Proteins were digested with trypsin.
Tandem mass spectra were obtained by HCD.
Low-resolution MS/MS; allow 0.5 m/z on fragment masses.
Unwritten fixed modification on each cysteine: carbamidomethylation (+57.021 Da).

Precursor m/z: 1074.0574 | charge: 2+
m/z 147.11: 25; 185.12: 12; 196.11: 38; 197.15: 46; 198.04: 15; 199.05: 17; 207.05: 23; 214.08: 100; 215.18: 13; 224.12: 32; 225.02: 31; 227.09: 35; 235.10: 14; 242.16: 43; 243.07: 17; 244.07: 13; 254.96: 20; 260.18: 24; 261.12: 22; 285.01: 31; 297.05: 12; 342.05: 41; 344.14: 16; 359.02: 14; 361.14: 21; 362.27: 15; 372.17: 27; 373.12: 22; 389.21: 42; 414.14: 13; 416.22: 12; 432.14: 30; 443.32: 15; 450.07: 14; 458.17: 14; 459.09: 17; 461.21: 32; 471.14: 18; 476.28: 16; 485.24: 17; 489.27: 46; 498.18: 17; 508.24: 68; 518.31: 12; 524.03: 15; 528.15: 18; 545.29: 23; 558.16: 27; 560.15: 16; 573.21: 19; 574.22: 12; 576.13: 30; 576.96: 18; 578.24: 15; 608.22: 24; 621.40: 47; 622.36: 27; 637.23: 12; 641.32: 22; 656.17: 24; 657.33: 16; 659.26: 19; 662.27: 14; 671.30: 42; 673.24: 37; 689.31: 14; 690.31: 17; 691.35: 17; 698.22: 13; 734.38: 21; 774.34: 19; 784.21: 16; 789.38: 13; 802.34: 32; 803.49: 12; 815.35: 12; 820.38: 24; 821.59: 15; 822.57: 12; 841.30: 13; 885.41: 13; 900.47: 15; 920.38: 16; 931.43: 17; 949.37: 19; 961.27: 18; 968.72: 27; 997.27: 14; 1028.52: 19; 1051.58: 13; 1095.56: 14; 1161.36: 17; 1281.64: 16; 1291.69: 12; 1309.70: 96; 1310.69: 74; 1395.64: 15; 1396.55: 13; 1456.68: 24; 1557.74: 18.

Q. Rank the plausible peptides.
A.
1. QLFSGGTFPEDFSILFTIK [confident]

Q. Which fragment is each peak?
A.
mz,ion
214.08,a2
1309.70,y11
1310.69,y11 isotope
508.24,y4
621.40,y5
242.16,b2
389.21,b3
673.24,b7-H2O
224.12,b2-H2O
372.17,b3-NH3
968.72,y8
147.11,y1
820.38,b8-H2O
1456.68,y12
260.18,y2
734.38,y6
361.14,a3 or y3
573.21,b6-NH3
1557.74,y13
691.35,b7
476.28,b4
1395.64,b13-H2O
458.17,b4-H2O
1396.55,b13-H2O isotope
1291.69,y11-H2O

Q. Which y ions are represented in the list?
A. y1, y2, y4, y5, y6, y8, y11, y12 and y13.